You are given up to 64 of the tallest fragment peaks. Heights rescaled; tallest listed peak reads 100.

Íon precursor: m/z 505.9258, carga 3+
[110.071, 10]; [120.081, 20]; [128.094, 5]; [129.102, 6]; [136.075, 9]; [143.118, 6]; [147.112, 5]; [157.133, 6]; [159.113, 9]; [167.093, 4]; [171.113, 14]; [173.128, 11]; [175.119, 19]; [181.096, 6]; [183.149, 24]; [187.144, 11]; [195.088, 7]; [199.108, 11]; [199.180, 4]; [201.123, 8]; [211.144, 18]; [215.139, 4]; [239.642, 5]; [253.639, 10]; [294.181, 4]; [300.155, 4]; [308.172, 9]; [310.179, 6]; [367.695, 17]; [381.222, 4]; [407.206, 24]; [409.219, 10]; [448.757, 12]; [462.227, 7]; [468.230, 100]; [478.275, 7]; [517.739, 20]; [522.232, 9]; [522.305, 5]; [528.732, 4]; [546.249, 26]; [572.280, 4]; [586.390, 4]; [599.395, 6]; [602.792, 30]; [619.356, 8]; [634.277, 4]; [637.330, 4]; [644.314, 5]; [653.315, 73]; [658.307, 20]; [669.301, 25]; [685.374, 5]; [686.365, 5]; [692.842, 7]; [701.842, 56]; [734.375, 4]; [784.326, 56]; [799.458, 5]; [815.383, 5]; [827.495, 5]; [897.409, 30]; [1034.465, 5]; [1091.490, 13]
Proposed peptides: {"LPTLGHIDFDTMR": "99%"}
PTMs: none
Formula: C67H106N18O20S
Error: +0.3 ppm
Intensity explained: 76%
Neutral mass: 1514.756 Da
Order taken from the database: T11-M12
Peak identities: 110.071 (imm H), 120.081 (imm F), 143.118 (internal LG-CO), 167.093 (internal GH-CO), 171.113 (internal LG), 175.119 (y1), 181.096 (internal PT-H2O), 183.149 (a2), 187.144 (internal TL-CO), 195.088 (internal GH), 199.108 (internal PT), 211.144 (b2), 215.139 (internal TL), 294.181 (b3-H2O), 308.172 (internal LGH), 310.179 (b6++), 407.206 (y3), 409.219 (internal TLGH), 468.230 (y12+++), 517.739 (y8++), 522.232 (y4), 546.249 (y9++), 602.792 (y10++), 619.356 (b6), 644.314 (y11-H2O++), 653.315 (y11++), 669.301 (y5), 692.842 (y12-H2O++), 701.842 (y12++), 784.326 (y6), 897.409 (y7), 1034.465 (y8), 1091.490 (y9)

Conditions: Experimental condition: organism: Synechococcus; treatment: cyanophage infection. The enzyme used for digestion was trypsin. Acquisition details: instrument Q Exactive, fragmentation HCD.